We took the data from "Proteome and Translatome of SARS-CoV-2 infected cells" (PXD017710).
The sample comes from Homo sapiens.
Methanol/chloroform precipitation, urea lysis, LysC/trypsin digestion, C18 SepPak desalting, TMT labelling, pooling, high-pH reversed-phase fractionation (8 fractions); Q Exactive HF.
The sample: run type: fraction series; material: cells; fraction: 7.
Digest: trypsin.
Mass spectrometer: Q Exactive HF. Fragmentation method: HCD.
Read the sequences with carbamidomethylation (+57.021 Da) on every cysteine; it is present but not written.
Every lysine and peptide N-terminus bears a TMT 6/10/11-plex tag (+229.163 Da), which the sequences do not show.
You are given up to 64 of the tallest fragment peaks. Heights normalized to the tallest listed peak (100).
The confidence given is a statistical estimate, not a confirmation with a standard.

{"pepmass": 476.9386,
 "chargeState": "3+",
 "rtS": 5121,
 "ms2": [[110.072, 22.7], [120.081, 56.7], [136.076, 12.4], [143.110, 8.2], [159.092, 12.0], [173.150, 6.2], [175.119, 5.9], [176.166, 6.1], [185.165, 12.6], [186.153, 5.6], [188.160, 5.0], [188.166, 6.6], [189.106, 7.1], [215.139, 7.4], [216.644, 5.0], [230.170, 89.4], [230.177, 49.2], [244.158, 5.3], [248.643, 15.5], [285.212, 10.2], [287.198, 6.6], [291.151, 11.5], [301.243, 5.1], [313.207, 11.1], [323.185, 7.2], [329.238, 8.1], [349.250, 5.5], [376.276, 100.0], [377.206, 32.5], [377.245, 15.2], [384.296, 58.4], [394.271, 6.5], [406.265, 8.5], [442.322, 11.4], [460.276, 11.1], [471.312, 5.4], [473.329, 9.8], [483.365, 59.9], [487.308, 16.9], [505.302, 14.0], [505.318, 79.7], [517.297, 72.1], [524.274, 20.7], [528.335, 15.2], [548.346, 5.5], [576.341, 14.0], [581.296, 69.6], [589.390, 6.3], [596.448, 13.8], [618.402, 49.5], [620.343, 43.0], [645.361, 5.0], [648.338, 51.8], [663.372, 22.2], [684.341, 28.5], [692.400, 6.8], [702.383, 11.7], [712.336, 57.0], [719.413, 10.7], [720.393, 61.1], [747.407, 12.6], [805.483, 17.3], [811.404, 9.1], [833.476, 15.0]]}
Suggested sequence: M[Oxidation]FGMVLEK, secure
Mods: oxidation on M1
Mass error: +1.2 ppm
Backbone bonds with an ion: 7 of 7
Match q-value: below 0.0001
Protein match: Exportin-2 (CSE1L, P55060)
Residues: 817-824
Organism: Homo sapiens
Neutral mass: 1427.794 Da
Matched peaks:
120.081,immonium F
230.170,intact tag
244.158,y2-18^2+
376.276,y1
377.206,b1
460.276,b2-64
487.308,y2-18
505.318,y2
517.297,b3-64
524.274,b2
581.296,b3
618.402,y3
648.338,b4-64
684.341,a4
712.336,b4
747.407,b5-64
811.404,b5